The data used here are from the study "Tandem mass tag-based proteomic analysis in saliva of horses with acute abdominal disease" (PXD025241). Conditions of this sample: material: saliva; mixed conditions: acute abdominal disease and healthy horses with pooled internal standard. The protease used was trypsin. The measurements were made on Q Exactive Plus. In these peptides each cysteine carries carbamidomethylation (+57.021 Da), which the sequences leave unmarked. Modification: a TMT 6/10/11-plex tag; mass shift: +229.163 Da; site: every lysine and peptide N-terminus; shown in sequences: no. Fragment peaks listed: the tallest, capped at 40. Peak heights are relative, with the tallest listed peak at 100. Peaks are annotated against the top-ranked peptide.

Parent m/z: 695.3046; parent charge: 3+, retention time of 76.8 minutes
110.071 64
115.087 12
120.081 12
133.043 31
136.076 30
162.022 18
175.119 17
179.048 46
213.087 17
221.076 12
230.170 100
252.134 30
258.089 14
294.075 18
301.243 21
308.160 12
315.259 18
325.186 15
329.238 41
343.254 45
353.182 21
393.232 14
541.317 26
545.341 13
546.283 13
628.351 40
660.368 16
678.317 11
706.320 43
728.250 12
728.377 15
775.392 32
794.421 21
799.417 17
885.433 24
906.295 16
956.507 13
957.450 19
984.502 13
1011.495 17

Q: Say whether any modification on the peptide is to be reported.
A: None to report.

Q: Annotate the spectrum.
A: y1 +C (179.05), y2 +D (294.08), y7 (906.30), b1 +V (329.24), b3 +PD (541.32), b4 +S (628.35), b6 +PC (885.43), b7 +V (984.50), a1 (301.24), a7 (956.51), int PPCEED (728.25), imm(C(cam)) (133.04), whole tag (230.17)

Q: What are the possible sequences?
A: {"VPDSPCVPPPPCEEDC": 0.99}

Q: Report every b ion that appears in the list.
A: b1, b3, b4, b6 and b7.

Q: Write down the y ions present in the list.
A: y1, y2 and y7.

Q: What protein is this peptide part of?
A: Fc gamma binding protein (FCGBP, A0A3Q2I7S8), residues 1126 to 1141.

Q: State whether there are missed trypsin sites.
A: No site was missed.